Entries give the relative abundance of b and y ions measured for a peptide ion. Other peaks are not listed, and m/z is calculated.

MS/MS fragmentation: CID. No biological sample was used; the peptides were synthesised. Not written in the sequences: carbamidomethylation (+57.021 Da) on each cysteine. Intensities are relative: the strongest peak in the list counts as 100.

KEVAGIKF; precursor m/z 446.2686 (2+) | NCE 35
1) 166.09|20 y(1)
2) 258.14|6 b(2)
3) 294.18|25 y(2)
4) 299.68|1 b(6)++
5) 357.21|8 b(3)
6) 363.73|6 b(7)++
7) 382.22|1 y(7)++
8) 407.27|2 y(3)
9) 428.25|25 b(4)
10) 464.29|8 y(4)
11) 485.27|5 b(5)
12) 535.32|13 y(5)
13) 598.36|100 b(6)
14) 634.39|31 y(6)
15) 726.45|38 b(7)
16) 763.43|49 y(7)

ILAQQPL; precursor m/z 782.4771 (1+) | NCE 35
1) 298.21|1 b(3)
2) 357.21|5 y(3)
3) 426.27|9 b(4)
4) 485.27|3 y(4)
5) 554.33|100 b(5)
6) 556.31|5 y(5)
7) 651.38|5 b(6)
8) 669.39|1 y(6)

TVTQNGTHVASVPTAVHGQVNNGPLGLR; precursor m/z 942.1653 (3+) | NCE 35
1) 345.22|4 y(3)
2) 420.74|3 y(8)++
3) 430.23|1 b(4)
4) 505.26|1 b(10)++
5) 544.27|3 b(5)
6) 548.77|1 b(11)++
7) 555.36|5 y(5)
8) 601.29|1 b(6)
9) 612.38|13 y(6)
10) 631.34|50 y(12)++
11) 680.88|11 y(13)++
12) 697.36|5 b(14)++
13) 702.34|3 b(7)
14) 716.39|5 y(14)++
15) 726.43|12 y(7)
16) 732.88|4 b(15)++
17) 766.92|4 y(15)++
18) 815.44|95 y(16)++
19) 839.40|20 b(8)
20) 840.47|42 y(8)
21) 850.94|36 b(17)++
22) 864.98|16 y(17)++
23) 879.45|14 b(18)++
24) 908.49|36 y(18)++
25) 944.01|3 y(19)++
26) 993.01|11 b(20)++
27) 993.55|49 y(20)++
28) 1009.51|17 b(10)
29) 1050.04|4 b(21)++
30) 1062.08|49 y(21)++
31) 1067.60|21 y(10)
32) 1096.54|5 b(11)
33) 1107.06|7 b(22)++
34) 1112.60|16 y(22)++
35) 1124.62|100 y(11)
36) 1135.57|7 b(23)++
37) 1141.11|29 y(23)++
38) 1195.61|30 b(12)
39) 1198.13|32 y(24)++
40) 1240.64|7 b(25)++
41) 1261.68|53 y(12)
42) 1312.69|18 y(26)++
43) 1325.69|9 b(27)++
44) 1360.74|11 y(13)
45) 1362.22|7 y(27)++
46) 1393.71|3 b(14)
47) 1431.78|3 y(14)
48) 1464.74|5 b(15)
49) 1532.83|1 y(15)
50) 1563.81|25 b(16)
51) 1629.88|12 y(16)

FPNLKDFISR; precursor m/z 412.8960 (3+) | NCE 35
1) 175.12|4 y(1)
2) 245.13|5 b(2)
3) 261.66|1 y(4)++
4) 262.15|10 y(2)
5) 300.68|2 b(5)++
6) 319.17|1 y(5)++
7) 358.19|11 b(6)++
8) 359.17|2 b(3)
9) 375.24|11 y(3)
10) 383.22|3 y(6)++
11) 431.73|3 b(7)++
12) 439.76|3 y(7)++
13) 472.26|3 b(4)
14) 488.27|6 b(8)++
15) 496.78|33 y(8)++
16) 522.30|6 y(4)
17) 545.31|100 y(9)++
18) 600.35|2 b(5)
19) 637.33|5 y(5)
20) 765.43|1 y(6)

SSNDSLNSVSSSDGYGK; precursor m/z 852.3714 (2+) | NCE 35
1) 367.20|5 y(3)
2) 400.67|1 y(8)++
3) 404.14|7 b(4)
4) 424.22|10 y(4)
5) 491.17|5 b(5)
6) 539.25|17 y(5)
7) 550.75|4 y(11)++
8) 604.26|11 b(6)
9) 607.29|1 y(12)++
10) 626.28|13 y(6)
11) 713.31|24 y(7)
12) 718.30|7 b(7)
13) 765.34|9 y(15)++
14) 800.34|100 y(8)
15) 805.33|7 b(8)
16) 899.41|20 y(9)
17) 904.40|13 b(9)
18) 986.44|30 y(10)
19) 991.43|6 b(10)
20) 1078.46|3 b(11)
21) 1100.49|28 y(11)
22) 1165.50|3 b(12)
23) 1213.57|7 y(12)
24) 1280.52|5 b(13)
25) 1300.60|9 y(13)
26) 1337.55|1 b(14)
27) 1415.63|2 y(14)
28) 1500.61|4 b(15)
29) 1529.67|1 y(15)

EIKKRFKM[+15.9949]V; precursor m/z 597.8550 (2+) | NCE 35
1) 265.12|50 y(2)
2) 393.22|25 y(3)
3) 465.80|17 b(7)++
4) 476.79|100 y(7)++
5) 533.33|8 y(8)++
6) 539.32|83 b(8)++
7) 540.29|50 y(4)
8) 655.42|33 b(5)
9) 696.39|50 y(5)
10) 802.49|17 b(6)
11) 824.48|42 y(6)